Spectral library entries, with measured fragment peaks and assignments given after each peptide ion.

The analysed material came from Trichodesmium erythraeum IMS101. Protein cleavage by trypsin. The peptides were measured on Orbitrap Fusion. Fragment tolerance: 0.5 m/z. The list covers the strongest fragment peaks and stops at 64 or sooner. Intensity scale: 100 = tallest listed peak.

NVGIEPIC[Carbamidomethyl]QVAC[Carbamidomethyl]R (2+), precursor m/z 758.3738
143.15[9]
158.06[5] "y1-NH3"
169.02[4]
171.10[10]
175.15[6] "y1"
183.10[3]
186.07[30] "a2"
187.12[3]
197.09[3] "b2-NH3"
211.09[3]
214.11[37] "b2"
215.14[5]
231.02[3]
253.08[4] "b3-H2O"
254.11[4] "b3-NH3"
270.08[4]
271.09[32] "b3"
272.12[5]
298.14[3]
335.13[6] "y2"
339.17[4]
355.07[4]
359.04[4]
371.21[3]
381.14[3]
382.16[4]
384.24[5] "b4"
388.12[4] "y3-H2O"
397.20[3] "y6^2+"
399.11[3]
406.24[15] "y3"
409.12[4]
499.18[4]
502.25[10] "y8^2+"
503.14[3]
505.23[4] "y4"
598.27[4]
633.25[5] "y5"
633.78[3]
776.23[4] "y6-NH3"
793.29[24] "y6"
794.36[10] "y6 13C"
820.12[5]
894.39[4]
906.42[6] "y7"
907.37[4] "y7 13C"
986.43[5] "y8-NH3"
1003.40[100] "y8"
1003.98[5]
1004.45[44]
1005.44[12]
1107.42[3]
1114.43[8] "y9-H2O"
1115.43[6]
1132.43[41] "y9"
1132.94[4]
1133.46[21]
1134.43[4]
1142.44[3]
1245.51[5] "y10"
1246.52[5] "y10 13C"
1302.53[28] "y11"
1303.54[16] "y11 13C"
1304.53[5]
How sure: 0.99

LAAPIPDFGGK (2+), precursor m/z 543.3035
129.21[1]
136.16[1]
141.11[2]
143.11[3]
157.15[14] "a2"
158.19[1]
169.13[7]
171.12[1]
183.20[17]
184.20[2]
184.71[1]
185.12[30] "b2"
186.08[3]
187.17[2]
204.13[2] "y2"
211.17[7]
213.15[3]
215.17[2]
254.15[1]
256.20[4] "b3"
261.15[5] "y3"
272.17[1]
282.16[3]
310.61[2]
341.16[2]
353.20[1]
360.18[3]
389.25[1]
408.20[23] "y4"
409.18[5] "y4 13C"
415.67[4] "y8^2+"
417.15[2]
428.27[2]
446.18[2]
474.18[2]
492.20[3]
503.27[6]
523.25[4] "y5"
570.27[1]
571.28[6]
602.29[7] "y6-H2O"
603.26[2]
616.36[7]
619.86[2]
620.27[100] "y6"
621.26[30] "y6 13C"
622.28[3]
672.42[2]
697.36[2]
697.84[2]
702.31[1]
729.40[4]
733.33[8] "y7"
734.33[4] "y7 13C"
816.43[2]
830.40[22] "y8"
831.40[10] "y8 13C"
832.40[1]
873.45[10]
901.41[5] "y9"
902.41[3] "y9 13C"
972.46[2] "y10"
973.46[1] "y10 13C"
974.49[2]
How sure: 0.99